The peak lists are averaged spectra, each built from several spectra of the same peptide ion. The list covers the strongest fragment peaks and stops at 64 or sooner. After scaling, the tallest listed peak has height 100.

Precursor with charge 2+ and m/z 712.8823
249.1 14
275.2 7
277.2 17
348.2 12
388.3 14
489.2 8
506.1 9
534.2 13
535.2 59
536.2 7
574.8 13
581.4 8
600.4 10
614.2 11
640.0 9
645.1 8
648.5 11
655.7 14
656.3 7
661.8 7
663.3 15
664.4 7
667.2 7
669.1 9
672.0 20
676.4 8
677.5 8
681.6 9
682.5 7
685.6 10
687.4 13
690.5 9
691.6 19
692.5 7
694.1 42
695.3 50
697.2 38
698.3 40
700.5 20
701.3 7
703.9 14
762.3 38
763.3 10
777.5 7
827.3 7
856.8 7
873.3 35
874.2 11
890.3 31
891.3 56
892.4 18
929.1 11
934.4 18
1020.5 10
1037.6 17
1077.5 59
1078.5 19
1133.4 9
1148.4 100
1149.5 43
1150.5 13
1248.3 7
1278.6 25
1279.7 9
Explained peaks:
275.2: y2
388.3: y3
535.2: y4
648.5: y5
762.3: y6
891.3: y7
1077.5: y8
1148.4: y9
574.8: y9²⁺
656.3: y10²⁺
277.2: b2
348.2: b3
534.2: b4
663.3: b5
777.5: b6
890.3: b7
1037.6: b8
1278.6: b10
645.1: b5-H2O
1020.5: b8-NH3
1133.4: b9-NH3
249.1: a2
506.1: a4
703.9: parent-H2O²⁺
536.2: y4 isotope
664.4: b5 isotope
763.3: y6 isotope
892.4: y7 isotope
1078.5: y8 isotope
1149.5: y9 isotope
1279.7: b10 isotope
Possible identities:
1) LYAWENIFLQK (confidence 0.99)
Modifications: none
Formula: C70H101N15O17
Calculated monoisotopic mass: 1423.7500 Da
Matched intensity: 58%
Source protein: ATP-binding cassette transporter abc2 (abc2, Q10185)
Protein positions: 464-474
Species: Schizosaccharomyces pombe
Stretches of unproven order: none

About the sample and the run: Organism: Schizosaccharomyces pombe. The peptide ions were fragmented by CID. The fragment scans are low resolution (about ±0.5 m/z).